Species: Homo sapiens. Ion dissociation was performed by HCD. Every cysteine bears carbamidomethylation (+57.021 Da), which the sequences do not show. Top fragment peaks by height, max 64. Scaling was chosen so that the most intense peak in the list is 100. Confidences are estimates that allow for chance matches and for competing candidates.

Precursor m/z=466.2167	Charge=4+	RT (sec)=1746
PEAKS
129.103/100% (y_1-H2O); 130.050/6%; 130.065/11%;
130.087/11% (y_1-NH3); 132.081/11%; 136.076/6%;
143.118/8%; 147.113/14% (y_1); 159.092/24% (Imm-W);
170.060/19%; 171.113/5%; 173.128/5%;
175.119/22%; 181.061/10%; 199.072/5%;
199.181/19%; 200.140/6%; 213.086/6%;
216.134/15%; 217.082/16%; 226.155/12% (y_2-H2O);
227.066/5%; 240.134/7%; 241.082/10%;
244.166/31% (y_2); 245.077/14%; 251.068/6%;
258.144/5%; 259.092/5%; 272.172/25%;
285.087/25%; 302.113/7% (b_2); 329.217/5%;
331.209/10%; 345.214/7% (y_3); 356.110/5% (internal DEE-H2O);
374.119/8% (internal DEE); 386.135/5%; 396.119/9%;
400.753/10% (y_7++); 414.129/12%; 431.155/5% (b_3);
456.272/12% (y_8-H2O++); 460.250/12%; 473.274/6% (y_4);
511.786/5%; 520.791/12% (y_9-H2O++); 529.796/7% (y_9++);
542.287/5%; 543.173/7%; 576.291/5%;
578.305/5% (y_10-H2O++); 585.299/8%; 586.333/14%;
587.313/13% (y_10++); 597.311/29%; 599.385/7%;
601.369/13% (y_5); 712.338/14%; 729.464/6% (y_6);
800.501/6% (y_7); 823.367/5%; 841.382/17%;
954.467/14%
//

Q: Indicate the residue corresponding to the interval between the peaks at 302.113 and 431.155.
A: Here the gap is 129.042, a match for glutamate (E) with its residue mass of 129.043.

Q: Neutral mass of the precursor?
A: 1860.838 Da [(m/z − 1.00728) × 4].

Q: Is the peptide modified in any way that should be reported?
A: Modifications to report: none.

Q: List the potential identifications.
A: WDEEEDEEAKKQTPK
Chance of being right: 0.99

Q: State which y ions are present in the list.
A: y1, y2, y3, y4, y5, y6, y7, y9 and y10.

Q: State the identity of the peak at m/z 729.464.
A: What appears at m/z 729.464 is y_6, namely the last 6 residues (KKQTPK), charge 1+.

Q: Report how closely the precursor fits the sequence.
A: The expected m/z is 466.2167, making the error 0.0 ppm.